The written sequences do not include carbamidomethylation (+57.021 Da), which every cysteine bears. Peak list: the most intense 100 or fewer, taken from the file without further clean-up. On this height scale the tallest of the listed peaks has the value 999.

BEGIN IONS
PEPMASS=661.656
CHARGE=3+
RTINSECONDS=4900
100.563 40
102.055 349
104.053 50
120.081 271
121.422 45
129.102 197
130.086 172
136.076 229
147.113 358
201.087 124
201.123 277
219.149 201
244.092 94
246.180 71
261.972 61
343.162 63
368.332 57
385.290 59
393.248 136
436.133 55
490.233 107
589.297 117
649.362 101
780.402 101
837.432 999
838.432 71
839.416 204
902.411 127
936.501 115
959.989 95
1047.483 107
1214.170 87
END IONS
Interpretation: FVNEVEEAEVGMQQFVK
ID confidence: 0.99
Calculated mass: 1981.9455 Da
Intensity explained: 74%
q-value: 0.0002
Source protein: Male fertility factor kl3 (kl-3, A8Y5B7)
Protein positions: 538-554
Protein's organism: Drosophila melanogaster
Neutral mass: 1981.946 Da
Order taken from the database: F1-E4, E6-E9
Peak identities: E immonium at 102.055, M immonium at 104.053, F immonium at 120.081, y1-18 at 129.102, y1-17 at 130.086, y1 at 147.113, internal-EA at 201.087, a2 at 219.149, internal-NE at 244.092, y2 at 246.180, internal-VNE at 343.162, y3 at 393.248, b4 at 490.233, b5 at 589.297, y5 at 649.362, y6 at 780.402, y7 at 837.432, y7 13C at 838.432, y8 at 936.501, b9 at 1047.483

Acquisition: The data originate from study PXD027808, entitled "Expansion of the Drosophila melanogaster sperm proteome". organism=Drosophila melanogaster. Recorded for this sample: strain: w1118; material: sperm from seminal vesicles; time: 7 days old; medium: cornmeal medium. Proteolytic enzyme: trypsin. The mass spectrometer was Q Exactive.